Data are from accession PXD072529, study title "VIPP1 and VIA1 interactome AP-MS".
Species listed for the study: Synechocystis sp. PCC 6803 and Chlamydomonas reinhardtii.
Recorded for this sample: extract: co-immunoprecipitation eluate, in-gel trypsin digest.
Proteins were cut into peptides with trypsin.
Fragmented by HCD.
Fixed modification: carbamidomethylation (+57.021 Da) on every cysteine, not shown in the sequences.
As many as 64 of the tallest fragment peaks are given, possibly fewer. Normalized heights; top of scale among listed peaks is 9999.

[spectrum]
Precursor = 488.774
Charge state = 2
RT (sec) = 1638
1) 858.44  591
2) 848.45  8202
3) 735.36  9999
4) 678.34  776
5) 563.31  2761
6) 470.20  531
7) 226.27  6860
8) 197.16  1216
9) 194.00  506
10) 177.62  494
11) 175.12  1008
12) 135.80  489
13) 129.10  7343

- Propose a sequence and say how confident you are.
  KLGDTSSLR
Match probability: 99%

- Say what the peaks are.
  y(1) at 175.12 | y(5) at 563.31 | y(6) at 678.34 | y(7) at 735.36 | y(8) at 848.45

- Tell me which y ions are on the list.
  y1, y5, y6, y7 and y8.

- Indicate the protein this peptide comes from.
  Photosystem II CP47 reaction center protein (psbB, P37255, Chlamydomonas reinhardtii), residues 497 to 505.

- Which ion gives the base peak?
  The identity of the m/z 735.36 peak is y(7): the last 7 residues (GDTSSLR), charge 1+.

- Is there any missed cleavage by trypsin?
  1, on the C-terminal side of K1.